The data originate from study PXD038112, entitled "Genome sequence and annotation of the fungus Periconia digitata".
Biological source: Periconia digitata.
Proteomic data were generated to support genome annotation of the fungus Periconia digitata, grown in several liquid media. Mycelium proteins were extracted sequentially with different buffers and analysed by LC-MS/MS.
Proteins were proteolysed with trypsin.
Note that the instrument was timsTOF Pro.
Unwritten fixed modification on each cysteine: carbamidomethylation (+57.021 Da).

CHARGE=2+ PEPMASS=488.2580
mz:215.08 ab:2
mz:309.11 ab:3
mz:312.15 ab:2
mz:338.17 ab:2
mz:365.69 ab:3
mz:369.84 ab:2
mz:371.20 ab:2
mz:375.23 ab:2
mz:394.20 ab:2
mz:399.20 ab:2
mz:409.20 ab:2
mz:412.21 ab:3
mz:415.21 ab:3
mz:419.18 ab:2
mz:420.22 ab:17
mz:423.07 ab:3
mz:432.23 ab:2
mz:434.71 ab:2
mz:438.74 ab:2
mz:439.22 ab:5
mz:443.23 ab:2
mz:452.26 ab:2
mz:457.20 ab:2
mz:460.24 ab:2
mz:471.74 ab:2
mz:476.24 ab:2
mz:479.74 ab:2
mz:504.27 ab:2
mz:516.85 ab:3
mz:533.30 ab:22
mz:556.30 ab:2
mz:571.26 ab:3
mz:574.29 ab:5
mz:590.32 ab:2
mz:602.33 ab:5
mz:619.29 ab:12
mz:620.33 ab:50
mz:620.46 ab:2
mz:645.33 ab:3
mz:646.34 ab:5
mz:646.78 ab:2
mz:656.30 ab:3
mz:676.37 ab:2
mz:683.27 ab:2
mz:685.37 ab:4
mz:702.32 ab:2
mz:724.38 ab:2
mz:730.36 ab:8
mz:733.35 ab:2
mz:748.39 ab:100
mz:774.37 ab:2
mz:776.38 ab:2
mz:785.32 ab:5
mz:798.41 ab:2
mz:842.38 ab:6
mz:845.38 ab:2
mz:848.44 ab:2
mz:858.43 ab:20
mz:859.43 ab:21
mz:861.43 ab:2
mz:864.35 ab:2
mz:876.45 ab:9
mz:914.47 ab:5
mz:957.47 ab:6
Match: VQQSIASSR
Confidence: very strong
Bonds covered: 5 of 8 | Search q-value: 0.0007 | Organism: Periconia digitata | Precursor neutral mass: 974.501 Da | Order not fixed by the main ion series: A6-R9
Identified fragments:
365.69 → y7-18^2
420.22 → y4
533.30 → y5
602.33 → y6-18
620.33 → y6
748.39 → y7
858.43 → y8-18
859.43 → y8-17
876.45 → y8